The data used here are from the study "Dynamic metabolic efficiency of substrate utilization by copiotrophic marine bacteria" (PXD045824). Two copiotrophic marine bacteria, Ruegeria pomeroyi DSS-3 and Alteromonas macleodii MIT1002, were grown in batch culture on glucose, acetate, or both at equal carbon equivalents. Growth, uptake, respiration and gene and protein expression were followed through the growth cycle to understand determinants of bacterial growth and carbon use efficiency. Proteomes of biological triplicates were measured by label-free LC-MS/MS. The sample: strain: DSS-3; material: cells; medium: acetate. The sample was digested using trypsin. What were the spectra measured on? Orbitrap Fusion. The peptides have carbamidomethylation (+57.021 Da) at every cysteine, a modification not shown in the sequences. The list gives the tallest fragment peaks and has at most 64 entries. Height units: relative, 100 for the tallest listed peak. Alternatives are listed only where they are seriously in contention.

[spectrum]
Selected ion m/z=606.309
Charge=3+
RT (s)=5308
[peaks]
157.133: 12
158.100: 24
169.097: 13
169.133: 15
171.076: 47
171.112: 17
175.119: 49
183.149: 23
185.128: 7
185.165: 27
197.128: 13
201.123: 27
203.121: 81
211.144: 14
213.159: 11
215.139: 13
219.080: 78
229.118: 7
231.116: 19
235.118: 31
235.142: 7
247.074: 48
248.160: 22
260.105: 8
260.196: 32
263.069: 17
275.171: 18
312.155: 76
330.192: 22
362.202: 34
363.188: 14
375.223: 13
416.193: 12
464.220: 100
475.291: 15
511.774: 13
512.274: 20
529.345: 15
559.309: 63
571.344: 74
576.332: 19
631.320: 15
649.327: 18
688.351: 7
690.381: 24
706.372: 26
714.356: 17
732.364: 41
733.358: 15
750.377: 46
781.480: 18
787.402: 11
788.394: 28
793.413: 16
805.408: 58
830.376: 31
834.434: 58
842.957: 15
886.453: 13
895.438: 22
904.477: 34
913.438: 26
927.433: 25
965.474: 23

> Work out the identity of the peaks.
275.171  y3
362.202  y4
475.291  y5
576.332  y6
690.381  y7
805.408  y8
904.477  y9
235.118  b2
649.327  b6
750.377  b7
913.438  b8
201.123  y2-17
559.309  y6-17
787.402  y8-18
788.394  y8-17
886.453  y9-18
330.192  b3-18
631.320  b6-18
732.364  b7-18
895.438  b8-18
512.274  internal PLSVD

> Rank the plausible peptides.
HPLSVDTYVDNTLSGAK
Match confidence: firm, 99%
Likely also present: DMMGAFPVDTK, charge 2, m/z 606.27; its peaks: b2 247.074, y2 248.160, y3 363.188, y6 706.372, y8 834.434, y9 965.474